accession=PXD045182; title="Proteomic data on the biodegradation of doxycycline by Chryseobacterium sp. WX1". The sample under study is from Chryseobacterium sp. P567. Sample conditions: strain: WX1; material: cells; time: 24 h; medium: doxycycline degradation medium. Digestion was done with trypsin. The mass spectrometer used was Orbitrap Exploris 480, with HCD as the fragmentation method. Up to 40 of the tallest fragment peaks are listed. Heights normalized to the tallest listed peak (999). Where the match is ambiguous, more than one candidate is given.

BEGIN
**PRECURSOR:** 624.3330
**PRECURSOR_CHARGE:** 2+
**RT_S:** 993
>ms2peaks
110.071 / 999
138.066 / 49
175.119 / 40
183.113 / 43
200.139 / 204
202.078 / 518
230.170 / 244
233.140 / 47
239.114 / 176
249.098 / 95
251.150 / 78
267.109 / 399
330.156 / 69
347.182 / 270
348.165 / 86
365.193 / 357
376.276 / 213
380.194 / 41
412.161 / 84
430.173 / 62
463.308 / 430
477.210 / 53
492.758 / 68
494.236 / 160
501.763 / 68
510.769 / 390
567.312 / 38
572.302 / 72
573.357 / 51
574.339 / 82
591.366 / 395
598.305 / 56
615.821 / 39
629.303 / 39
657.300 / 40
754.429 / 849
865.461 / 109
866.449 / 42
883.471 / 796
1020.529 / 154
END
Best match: NLHEYQSK[+229.1629] 0.99
Modified residues: a TMT 6/10/11-plex tag on K8 | Theoretical neutral mass: 1246.6509 Da | Share of listed intensity explained: 88% | Cleavages seen: 7 of 7
Fragment ions: 110.071 is H immonium | 200.139 is a2 | 230.170 is cleaved tag | 239.114 is int HE-CO | 249.098 is int HE-H2O | 251.150 is int LH | 267.109 is int HE | 347.182 is b3-H2O | 348.165 is b3-NH3 | 365.193 is b3 | 376.276 is y1 | 380.194 is int LHE | 412.161 is int HEY-H2O | 430.173 is int HEY | 463.308 is y2 | 477.210 is b4-NH3 | 494.236 is b4 | 501.763 is y6-H2O 2+ | 510.769 is y6 2+ | 567.312 is y7 2+ | 573.357 is y3-H2O | 574.339 is y3-NH3 | 591.366 is y3 | 615.821 is precursor-NH3 2+ | 629.303 is a5 | 657.300 is b5 | 754.429 is y4 | 865.461 is y5-H2O | 866.449 is y5-NH3 | 883.471 is y5 | 1020.529 is y6